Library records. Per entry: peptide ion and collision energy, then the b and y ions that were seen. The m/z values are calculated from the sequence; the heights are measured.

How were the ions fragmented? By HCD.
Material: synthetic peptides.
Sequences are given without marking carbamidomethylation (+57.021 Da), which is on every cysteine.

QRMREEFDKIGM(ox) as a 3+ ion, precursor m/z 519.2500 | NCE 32
166.053	55	y1
223.075	27	y2
285.167	2	b2
286.658	4	b4 2+
336.159	3	y3
351.179	2	b5 2+
415.701	8	b6 2+
416.207	7	b3
489.235	5	b7 2+
546.748	82	b8 2+
579.281	5	y5
610.796	100	b9 2+
667.338	20	b10 2+
695.848	19	b11 2+
726.349	3	y6

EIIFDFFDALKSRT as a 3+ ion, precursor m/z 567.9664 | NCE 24
120.066	1	y1
243.134	12	b2
246.150	1	y4 2+
276.167	1	y2
302.692	1	y5 2+
338.211	12	y6 2+
356.218	2	b3
363.199	1	y3
395.725	1	y7 2+
469.259	4	y8 2+
491.294	1	y4
503.286	1	b4
542.793	17	y9 2+
600.306	52	y10 2+
604.378	1	y5
673.841	100	y11 2+
675.415	1	y6
730.383	50	y12 2+
786.925	1	y13 2+
790.442	1	y7
937.510	1	y8
1084.579	1	y9
1199.605	1	y10

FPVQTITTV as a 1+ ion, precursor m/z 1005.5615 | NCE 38
219.134	9	y2
245.128	100	b2
320.182	2	y3
344.197	43	b3
472.255	41	b4
573.303	20	b5
686.387	2	b6

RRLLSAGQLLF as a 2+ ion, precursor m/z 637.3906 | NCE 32
166.086	33	y1
279.170	21	y2
377.738	10	b7 2+
441.767	73	b8 2+
498.309	100	b9 2+
554.851	89	b10 2+
754.468	4	b7
882.527	13	b8

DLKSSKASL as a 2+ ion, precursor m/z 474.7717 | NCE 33
132.102	16	y1
219.134	38	y2
229.118	11	b2
290.171	2	y3
330.190	1	b6 2+
357.213	9	b3
360.716	66	y7 2+
365.708	6	b7 2+
409.224	13	b8 2+
417.258	30	y8 2+
418.266	6	y4
444.245	11	b4
505.298	19	y5
531.277	5	b5
592.330	100	y6
659.372	7	b6
720.425	63	y7
730.409	11	b7
817.441	3	b8
833.509	1	y8

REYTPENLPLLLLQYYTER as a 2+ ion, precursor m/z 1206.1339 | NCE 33
175.119	100	y1
550.262	14	b4
663.856	25	b11 2+
720.398	31	b12 2+
731.336	23	y5
776.357	39	b6
1003.484	41	b8
1213.621	34	b10
1326.705	35	b11
1408.783	76	y11
1439.789	25	b12
1521.868	18	y12
1552.873	22	b13
1635.911	56	y13
1862.006	46	y15

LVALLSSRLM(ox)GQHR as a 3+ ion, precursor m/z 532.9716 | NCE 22
175.119	1	y1
213.160	18	b2
284.197	9	b3
397.281	4	b4
420.769	1	b8 2+
457.243	1	y7 2+
497.258	1	y4
500.759	3	y8 2+
510.365	2	b5
544.275	22	y9 2+
597.397	1	b6
600.817	28	y10 2+
657.359	18	y11 2+
692.878	100	y12 2+
742.412	6	y13 2+
757.377	1	y6

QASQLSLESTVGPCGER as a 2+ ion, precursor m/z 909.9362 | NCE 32
175.119	8	y1
200.103	15	b2
287.135	16	b3
304.162	4	y2
361.183	6	y3
415.194	9	b4
528.278	8	b5
615.310	3	b6
618.266	23	y5
675.288	83	y6
728.394	3	b7
774.356	24	y7
857.436	4	b8
875.404	21	y8
962.436	65	y9
1091.479	68	y10
1204.563	42	y11
1291.595	100	y12
1404.679	30	y13
1515.711	2	b15
1532.737	6	y14
1619.769	12	y15

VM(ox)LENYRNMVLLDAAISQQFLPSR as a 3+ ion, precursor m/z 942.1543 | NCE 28
175.119	8	y1
359.204	100	y3
472.288	22	y4
518.748	9	b8 2+
584.268	13	b9 2+
619.356	14	y5
633.802	20	b10 2+
690.344	28	b11 2+
746.886	11	b12 2+
747.415	11	y6
804.400	38	b13 2+
839.918	12	b14 2+
875.473	26	y7
962.505	39	y8
1075.589	26	y9
1146.627	14	y10
1177.088	14	b20 2+
1266.597	12	b10
1332.691	15	y12
1379.681	8	b11

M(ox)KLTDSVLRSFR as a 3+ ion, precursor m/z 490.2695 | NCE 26
175.119	1	y1
195.114	1	b3 2+
276.138	1	b2
389.222	1	b3
409.219	1	y3
432.756	4	y7 2+
490.269	100	b4
490.270	100	y8 2+
540.793	6	y9 2+
597.336	15	y10 2+
605.296	1	b5
661.383	2	y11 2+
692.328	1	b6
791.397	1	b7

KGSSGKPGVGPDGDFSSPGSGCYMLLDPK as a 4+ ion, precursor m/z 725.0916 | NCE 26
137.081	1	b3 2+
147.113	4	y1
186.124	2	b2
244.166	95	y2
273.156	2	b3
359.193	21	y3
360.188	4	b4
399.727	2	b9 2+
417.209	2	b5
440.236	2	y7 2+
472.277	11	y4
491.904	1	b16 3+
520.251	4	y8 2+
534.278	7	b12 2+
545.304	7	b6
548.762	1	y9 2+
562.788	2	b13 2+
572.273	1	b19 3+
585.361	16	y5
592.278	2	y10 2+
620.290	32	b21 3+
620.302	32	b14 2+
669.315	68	y12 2+
673.634	1	b22 3+
693.836	16	b15 2+
712.831	7	y13 2+
716.401	21	y6
727.988	3	b23 3+
737.352	25	b16 2+
780.868	100	b17 2+
798.447	3	b9
855.468	2	b10
857.905	10	b19 2+
879.464	21	y7
901.421	8	b20 2+
929.932	9	b21 2+
1009.947	11	b22 2+
1039.495	8	y8
1067.548	1	b12
1091.479	12	b23 2+
1096.517	16	y9
1156.999	7	b24 2+
1183.549	7	y10
1213.541	5	b25 2+
1240.570	10	y11
1337.623	10	y12

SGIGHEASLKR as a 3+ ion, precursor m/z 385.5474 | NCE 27
145.061	11	b2
152.111	1	y2 2+
175.119	10	y1
208.653	1	y3 2+
226.616	1	b5 2+
252.169	2	y4 2+
258.145	2	b3
287.687	3	y5 2+
291.138	1	b6 2+
303.214	5	y2
315.166	1	b4
326.656	1	b7 2+
352.208	2	y6 2+
370.172	1	b8 2+
416.298	4	y3
420.738	31	y7 2+
449.249	100	y8 2+
452.225	1	b5
503.330	8	y4
505.791	26	y9 2+
534.301	38	y10 2+
574.367	14	y5
581.268	1	b6
652.305	1	b7
703.410	18	y6
739.337	1	b8
840.469	1	y7
852.421	1	b9
897.490	2	y8

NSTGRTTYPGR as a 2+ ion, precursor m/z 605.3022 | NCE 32
175.119	100	y1
202.082	26	b2
297.156	8	y5 2+
329.193	73	y3
454.241	10	y8 2+
492.257	24	y4
504.765	16	y9 2+
516.253	16	b5
548.281	12	y10 2+
593.304	38	y5
617.300	8	b6
694.352	61	y6
718.348	13	b7
881.411	88	b8
1035.485	52	b10